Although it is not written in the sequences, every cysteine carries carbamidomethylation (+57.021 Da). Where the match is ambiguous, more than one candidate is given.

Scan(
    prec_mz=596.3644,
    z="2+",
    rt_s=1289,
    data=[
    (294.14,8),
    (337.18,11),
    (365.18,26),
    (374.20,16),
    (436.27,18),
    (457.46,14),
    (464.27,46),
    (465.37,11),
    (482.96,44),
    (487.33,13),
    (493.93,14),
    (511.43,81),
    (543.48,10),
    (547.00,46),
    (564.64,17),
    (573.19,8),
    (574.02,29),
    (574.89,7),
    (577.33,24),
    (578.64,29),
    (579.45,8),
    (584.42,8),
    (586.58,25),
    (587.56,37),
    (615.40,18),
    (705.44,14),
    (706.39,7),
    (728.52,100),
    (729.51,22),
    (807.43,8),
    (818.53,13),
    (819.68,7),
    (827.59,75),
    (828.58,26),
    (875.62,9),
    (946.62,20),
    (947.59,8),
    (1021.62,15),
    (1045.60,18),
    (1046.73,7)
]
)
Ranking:
- VAGHVLQIGAVK (confidence 99%)
Molecular formula: C54H94N16O14
Monoisotopic mass: 1190.7135 Da
Explained intensity: 79%
Cleavages seen: 11 of 11
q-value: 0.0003
Species: Bacillus subtilis
Order not shown by the fragments: none
Ion assignments: 337.18 (a4) | 365.18 (b4) | 374.20 (y4) | 436.27 (a5) | 464.27 (b5) | 465.37 (b5 M+1) | 482.96 (y9++) | 487.33 (y5) | 511.43 (y10++) | 547.00 (y11++) | 577.33 (b6) | 587.56 (p-H2O++) | 615.40 (y6) | 705.44 (b7) | 706.39 (b7 M+1) | 728.52 (y7) | 729.51 (y7 M+1) | 818.53 (b8) | 819.68 (b8 M+1) | 827.59 (y8) | 828.58 (y8 M+1) | 875.62 (b9) | 946.62 (b10) | 1021.62 (y10) | 1045.60 (b11) | 1046.73 (b11 M+1)

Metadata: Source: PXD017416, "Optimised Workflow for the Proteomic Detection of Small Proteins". The sample derives from Bacillus subtilis subsp. subtilis str. 168. Sample details: strain: 168 trp+; material: cells (intracellular proteins); extract: Lys-C digest; method: LTQ Orbitrap Elite, CID. The spectra were recorded with CID fragmentation. MS2 resolution: low (0.5 m/z tolerance).